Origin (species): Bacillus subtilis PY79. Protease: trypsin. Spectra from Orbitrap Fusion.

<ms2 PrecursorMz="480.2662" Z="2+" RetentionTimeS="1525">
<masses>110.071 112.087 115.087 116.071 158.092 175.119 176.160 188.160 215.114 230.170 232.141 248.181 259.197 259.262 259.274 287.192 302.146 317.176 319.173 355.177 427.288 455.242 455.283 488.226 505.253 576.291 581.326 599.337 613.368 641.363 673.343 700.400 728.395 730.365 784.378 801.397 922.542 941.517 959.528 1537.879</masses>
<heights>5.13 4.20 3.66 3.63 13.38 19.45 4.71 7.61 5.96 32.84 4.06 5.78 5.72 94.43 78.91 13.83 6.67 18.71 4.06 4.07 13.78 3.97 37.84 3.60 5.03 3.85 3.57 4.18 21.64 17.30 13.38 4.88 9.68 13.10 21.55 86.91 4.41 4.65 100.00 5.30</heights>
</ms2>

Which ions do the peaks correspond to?
175.12 = y1, 232.14 = y2, 319.17 = y3, 505.25 = y4, 576.29 = y5, 673.34 = y6, 287.19 = b1, 455.28 = b3, 641.36 = b4, 728.40 = b5, 158.09 = y1-NH3, 215.11 = y2-NH3, 302.15 = y3-NH3, 488.23 = y4-NH3, 259.20 = a1, 427.29 = a3, 613.37 = a4, 700.40 = a5, 959.53 = p, 355.18 = internal PAW, 112.09 = imm R-NH3, 230.17 = intact tag

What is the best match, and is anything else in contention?
(+229.16)-GPAWSGR - 99%